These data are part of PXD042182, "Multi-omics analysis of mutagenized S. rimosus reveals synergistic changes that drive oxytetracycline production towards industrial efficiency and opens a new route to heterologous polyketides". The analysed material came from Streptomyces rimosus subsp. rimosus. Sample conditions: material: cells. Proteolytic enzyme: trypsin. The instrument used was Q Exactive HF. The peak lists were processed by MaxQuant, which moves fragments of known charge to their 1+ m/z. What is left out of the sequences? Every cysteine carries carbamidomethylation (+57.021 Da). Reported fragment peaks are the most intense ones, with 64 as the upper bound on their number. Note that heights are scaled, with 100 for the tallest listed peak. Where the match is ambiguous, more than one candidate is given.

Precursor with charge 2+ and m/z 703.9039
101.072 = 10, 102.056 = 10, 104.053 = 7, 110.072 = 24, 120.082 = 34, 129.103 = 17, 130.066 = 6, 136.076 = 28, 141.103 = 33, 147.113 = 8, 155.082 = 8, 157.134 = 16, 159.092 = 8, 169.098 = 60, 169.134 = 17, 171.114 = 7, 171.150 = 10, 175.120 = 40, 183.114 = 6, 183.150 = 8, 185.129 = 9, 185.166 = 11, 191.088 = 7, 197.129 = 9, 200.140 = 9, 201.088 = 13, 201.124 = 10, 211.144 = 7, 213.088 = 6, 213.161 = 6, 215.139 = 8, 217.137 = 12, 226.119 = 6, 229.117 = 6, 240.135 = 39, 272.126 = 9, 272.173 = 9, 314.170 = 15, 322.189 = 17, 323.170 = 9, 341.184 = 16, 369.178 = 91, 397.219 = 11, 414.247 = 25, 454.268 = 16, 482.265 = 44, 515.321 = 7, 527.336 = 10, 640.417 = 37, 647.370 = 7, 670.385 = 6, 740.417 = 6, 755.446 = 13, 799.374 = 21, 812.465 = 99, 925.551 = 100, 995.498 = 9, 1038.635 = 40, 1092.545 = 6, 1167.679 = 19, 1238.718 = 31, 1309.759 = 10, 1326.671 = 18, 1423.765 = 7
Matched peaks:
mz,ion
102.056,immonium E
141.103,a2
169.098,b2
171.114,IG internal
175.120,y1
183.150,LP-CO internal
201.088,AE internal
201.124,DL-CO internal
211.144,LP internal
229.117,DL internal
240.135,b3
272.126,AAE internal
314.170,AEI internal
341.184,a4
369.178,b4
397.219,y4-NH3
414.247,y4
454.268,a5
482.265,b5
527.336,y5
640.417,y6
755.446,y7
812.465,y8
925.551,y9
1038.635,y10
1167.679,y11
1238.718,y12
1309.759,y13
Proposed peptide: PAAEIIGDLLPAAR
Assignment confidence: high, 99%
PTMs: none | Molecular formula: C63H107N17O19 | Calculated monoisotopic mass: 1405.7929 Da | Explained intensity: 67% | Cleavages seen: 11 of 13 | From protein: Sugar phosphatase YfbT (yfbT2, A0ABY3ZA25) | Position in protein: 50-63 | Neutral mass: 1405.793 Da | Residues the ladder does not order: P11-A13